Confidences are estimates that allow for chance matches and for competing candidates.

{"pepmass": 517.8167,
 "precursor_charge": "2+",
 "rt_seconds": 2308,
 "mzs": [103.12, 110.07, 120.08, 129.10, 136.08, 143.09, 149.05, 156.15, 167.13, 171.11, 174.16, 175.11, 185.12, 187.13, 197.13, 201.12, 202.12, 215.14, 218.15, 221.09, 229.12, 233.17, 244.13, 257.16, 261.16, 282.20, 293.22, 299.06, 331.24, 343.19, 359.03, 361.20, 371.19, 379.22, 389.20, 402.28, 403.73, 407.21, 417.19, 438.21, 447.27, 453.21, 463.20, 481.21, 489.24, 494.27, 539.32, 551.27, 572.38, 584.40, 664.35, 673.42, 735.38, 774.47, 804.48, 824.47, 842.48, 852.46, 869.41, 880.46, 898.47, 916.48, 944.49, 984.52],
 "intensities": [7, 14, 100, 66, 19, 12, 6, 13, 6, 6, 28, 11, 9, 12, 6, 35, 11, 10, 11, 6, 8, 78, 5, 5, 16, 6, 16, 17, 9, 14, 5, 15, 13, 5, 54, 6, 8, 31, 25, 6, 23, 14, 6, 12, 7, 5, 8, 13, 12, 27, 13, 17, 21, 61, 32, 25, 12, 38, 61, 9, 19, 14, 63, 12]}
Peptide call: FLTTVAALAK, probability 0.99
Error: +1.6 ppm
Share of listed intensity explained: 33%
Bonds covered: 6 of 9
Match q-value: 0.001
Residues the ladder does not order: F1-L2, V5-A6, A9-K10
Peak assignments:
imm. F: 120.08
a2+: 233.17
y1-H2O+: 129.10
y8+: 774.47
y2-NH3+: 201.12
y7+: 673.42
b2+: 261.16
y6+: 572.38
y2+: 218.15
y3+: 331.24
y4+: 402.28

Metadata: Proteins were digested with trypsin.